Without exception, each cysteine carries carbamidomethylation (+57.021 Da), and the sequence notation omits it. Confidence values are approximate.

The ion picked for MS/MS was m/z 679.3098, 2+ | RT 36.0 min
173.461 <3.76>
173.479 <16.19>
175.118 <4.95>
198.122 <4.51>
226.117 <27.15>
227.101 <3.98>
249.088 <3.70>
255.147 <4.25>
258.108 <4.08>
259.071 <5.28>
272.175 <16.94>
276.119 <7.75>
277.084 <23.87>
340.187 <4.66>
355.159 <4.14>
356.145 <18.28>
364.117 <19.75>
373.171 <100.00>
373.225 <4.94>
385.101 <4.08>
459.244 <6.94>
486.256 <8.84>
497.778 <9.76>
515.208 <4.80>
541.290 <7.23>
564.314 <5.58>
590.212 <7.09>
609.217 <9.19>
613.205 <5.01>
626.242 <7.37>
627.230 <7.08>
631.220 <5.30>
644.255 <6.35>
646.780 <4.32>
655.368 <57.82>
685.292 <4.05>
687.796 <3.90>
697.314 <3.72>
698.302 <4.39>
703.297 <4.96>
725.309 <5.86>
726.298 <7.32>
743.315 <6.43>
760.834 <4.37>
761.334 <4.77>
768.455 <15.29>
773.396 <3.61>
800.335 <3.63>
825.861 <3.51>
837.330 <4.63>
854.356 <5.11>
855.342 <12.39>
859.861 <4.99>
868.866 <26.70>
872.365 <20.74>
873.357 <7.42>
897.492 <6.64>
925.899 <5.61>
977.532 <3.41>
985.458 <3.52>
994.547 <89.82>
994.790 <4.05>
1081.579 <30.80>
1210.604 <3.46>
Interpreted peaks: [(258.108, "y2-H2O"), (276.119, "y2"), (340.187, "internal EIP"), (355.159, "y3-H2O"), (356.145, "y3-NH3"), (373.171, "y3"), (486.256, "y4"), (626.242, "b6-H2O"), (627.230, "b6-NH3"), (644.255, "b6"), (725.309, "b7-H2O"), (726.298, "b7-NH3"), (743.315, "b7"), (854.356, "b8-H2O"), (855.342, "b8-NH3"), (872.365, "b8"), (985.458, "b9")]
Candidate: EIDNGDVEIPQE
Conf.: good, 90%
Modifications: none
Precursor mass error: +0.4 ppm
Bond coverage: 5 of 11
Source protein: 60S ribosomal protein/L12A (rpl12a, B6JZ04)
Position in protein: 154-165
Probable second peptide in the scan: M[Oxidation]ESPELPVFHR/2 at m/z 679.33, with y1 175.118, b2 277.084, b3 364.117, y3 459.244, b5 590.212, y5 655.368, b6 703.297, y6 768.455, y7 897.492, y8 994.547, y9 1081.579

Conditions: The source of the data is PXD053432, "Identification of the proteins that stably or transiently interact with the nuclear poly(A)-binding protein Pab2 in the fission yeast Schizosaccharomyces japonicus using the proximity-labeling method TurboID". Species of origin: Schizosaccharomyces japonicus. Sample details: material: vegetative cells; genotype: Pab2-TurboID fusion; treatment: bait: Pab2-TurboID proximity labeling; extract: streptavidin enrichment of biotinylated proteins. The digestion used trypsin. Run on Orbitrap Fusion, fragmented with HCD.